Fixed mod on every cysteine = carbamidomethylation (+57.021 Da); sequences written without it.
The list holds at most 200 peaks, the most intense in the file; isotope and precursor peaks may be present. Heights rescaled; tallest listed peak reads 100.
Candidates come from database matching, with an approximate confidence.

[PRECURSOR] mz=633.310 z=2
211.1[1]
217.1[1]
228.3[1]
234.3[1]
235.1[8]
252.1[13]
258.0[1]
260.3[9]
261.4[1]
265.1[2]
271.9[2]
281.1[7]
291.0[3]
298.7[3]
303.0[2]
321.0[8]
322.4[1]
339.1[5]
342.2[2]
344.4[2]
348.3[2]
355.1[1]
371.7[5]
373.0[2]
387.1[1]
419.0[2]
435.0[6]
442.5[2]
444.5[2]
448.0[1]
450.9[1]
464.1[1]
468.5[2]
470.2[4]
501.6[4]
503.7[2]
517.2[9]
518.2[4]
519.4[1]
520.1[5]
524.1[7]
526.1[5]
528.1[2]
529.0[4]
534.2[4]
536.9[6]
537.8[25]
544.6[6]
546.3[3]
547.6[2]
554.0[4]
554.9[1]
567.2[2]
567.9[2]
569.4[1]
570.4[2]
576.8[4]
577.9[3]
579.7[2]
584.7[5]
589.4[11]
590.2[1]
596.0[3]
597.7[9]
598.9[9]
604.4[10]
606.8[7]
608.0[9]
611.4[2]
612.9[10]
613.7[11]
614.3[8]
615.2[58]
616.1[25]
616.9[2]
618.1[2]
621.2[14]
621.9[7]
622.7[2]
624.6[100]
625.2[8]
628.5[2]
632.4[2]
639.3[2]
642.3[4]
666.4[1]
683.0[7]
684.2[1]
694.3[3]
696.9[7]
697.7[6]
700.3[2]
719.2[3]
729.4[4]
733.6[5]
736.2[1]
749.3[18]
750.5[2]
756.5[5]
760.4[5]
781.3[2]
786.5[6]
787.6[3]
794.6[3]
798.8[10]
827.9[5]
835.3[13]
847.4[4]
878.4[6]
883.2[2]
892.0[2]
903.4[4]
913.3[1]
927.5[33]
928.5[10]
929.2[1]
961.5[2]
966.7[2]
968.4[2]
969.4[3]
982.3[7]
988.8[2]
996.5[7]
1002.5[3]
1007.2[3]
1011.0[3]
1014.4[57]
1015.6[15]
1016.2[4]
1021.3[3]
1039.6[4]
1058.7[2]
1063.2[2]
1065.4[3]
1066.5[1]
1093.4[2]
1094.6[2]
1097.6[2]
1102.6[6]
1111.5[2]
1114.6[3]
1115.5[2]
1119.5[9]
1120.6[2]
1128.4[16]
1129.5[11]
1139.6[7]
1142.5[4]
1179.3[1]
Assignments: 260.3 is y2 +IK, 517.2 is y4 +EQ, 729.4 is y6 +PD, 927.5 is y8 +PT, 1014.4 is y9 +S, 1128.4 is y10 +N, 252.1 is b2 +HN, 339.1 is b3 +S, 749.3 is b7, 878.4 is b8 +E, 1119.5 is b10 +QI, 614.3 is y5-H2O, 996.5 is y9-H2O, 1111.5 is y10-NH3, 235.1 is b2-NH3, 624.6 is precursor-H2O 2+, 928.5 is y8 isotope, 1015.6 is y9 isotope, 1120.6 is b10 isotope, 1129.5 is y10 isotope
Best match: HNSPTPDEQIK
Assignment confidence: very strong, 99%
Elemental formula: C53H84N16O20
Calculated monoisotopic mass: 1264.6048 Da
Intensity explained: 37%
Source protein: Glycine cleavage system P protein (KP509_33G048300, A0A8T2QQG9)
Residues: 76-86

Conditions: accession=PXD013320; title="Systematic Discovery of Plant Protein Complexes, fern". The sample analysed here came from Ceratopteris richardii. Protease for the digest: trypsin. Data were collected on Orbitrap Fusion. Fragments were measured at unit resolution, so match them within 0.5 m/z.